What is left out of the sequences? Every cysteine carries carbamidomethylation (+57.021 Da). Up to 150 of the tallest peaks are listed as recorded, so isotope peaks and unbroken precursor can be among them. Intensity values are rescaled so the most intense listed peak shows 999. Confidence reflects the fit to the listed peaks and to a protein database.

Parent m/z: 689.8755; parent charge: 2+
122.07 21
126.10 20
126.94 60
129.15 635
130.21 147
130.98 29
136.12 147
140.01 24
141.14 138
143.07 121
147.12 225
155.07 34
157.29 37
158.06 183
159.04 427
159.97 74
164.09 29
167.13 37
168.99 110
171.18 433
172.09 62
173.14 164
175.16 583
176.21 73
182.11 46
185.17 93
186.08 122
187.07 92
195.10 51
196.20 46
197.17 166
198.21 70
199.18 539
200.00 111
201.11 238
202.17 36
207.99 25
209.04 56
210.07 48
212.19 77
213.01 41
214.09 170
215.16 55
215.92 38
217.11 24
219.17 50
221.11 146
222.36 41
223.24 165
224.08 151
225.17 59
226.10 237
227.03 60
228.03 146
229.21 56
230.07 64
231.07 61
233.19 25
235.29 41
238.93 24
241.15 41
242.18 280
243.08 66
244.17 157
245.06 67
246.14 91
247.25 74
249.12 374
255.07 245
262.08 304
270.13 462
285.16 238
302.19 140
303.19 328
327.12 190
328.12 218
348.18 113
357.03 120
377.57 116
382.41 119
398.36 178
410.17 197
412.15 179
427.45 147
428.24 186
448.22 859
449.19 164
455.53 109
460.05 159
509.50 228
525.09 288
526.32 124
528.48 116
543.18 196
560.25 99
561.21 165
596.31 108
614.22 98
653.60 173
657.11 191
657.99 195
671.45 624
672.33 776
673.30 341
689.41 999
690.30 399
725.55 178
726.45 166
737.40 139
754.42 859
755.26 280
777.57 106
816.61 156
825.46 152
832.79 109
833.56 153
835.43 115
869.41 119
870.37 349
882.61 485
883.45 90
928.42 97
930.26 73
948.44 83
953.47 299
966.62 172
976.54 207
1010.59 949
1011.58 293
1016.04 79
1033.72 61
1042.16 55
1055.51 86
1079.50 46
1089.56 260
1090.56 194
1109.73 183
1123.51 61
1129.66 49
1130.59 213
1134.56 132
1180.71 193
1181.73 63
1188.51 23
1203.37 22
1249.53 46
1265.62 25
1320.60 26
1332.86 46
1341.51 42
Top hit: VVAVGAGAPPAQADR [0.99]
Molecular formula: C59H99N19O19
Error: -0.0 ppm
Bond coverage: 10 of 14
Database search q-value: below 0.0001
From protein: N-acetylglucosamine-6-phosphate deacetylase (nagA, A0QU89)
Location: 27-41
Species: Mycolicibacterium smegmatis
Measured neutral mass: 1377.736 Da
Order not fixed by the main ion series: A11-A13
Fragment assignments: 157.29: y(1)-H2O | 171.18: a(2) | 175.16: y(1) | 199.18: b(2) | 242.18: a(3) | 270.13: b(3) | 398.36: a(5) | 560.25: y(5) | 737.40: y(7)-NH3 | 754.42: y(7) | 755.26: y(7) isotope | 825.46: y(8) | 882.61: y(9) | 883.45: y(9) isotope | 953.47: y(10) | 1010.59: y(11) | 1011.58: y(11) isotope | 1089.56: b(13) | 1090.56: b(13) isotope | 1109.73: y(12) | 1180.71: y(13) | 1181.73: y(13) isotope

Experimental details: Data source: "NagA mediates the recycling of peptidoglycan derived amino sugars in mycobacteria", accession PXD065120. Species sampled: Mycolicibacterium smegmatis. Cells grown in 7H9 to OD600 0.8, lysed by lysozyme, bead-beating and sonication; proteins run briefly on SDS-PAGE, in-gel trypsin digestion; nanoLC on Orbitrap Fusion, HCD, label-free. Recorded for this sample: material: whole cells; medium: Middlebrook 7H9; time: mid-exponential phase (OD600 0.8); genotype: wild type. The peptides come from proteins digested with trypsin. Measured on Orbitrap Fusion. MS2 resolution: low (0.5 m/z tolerance).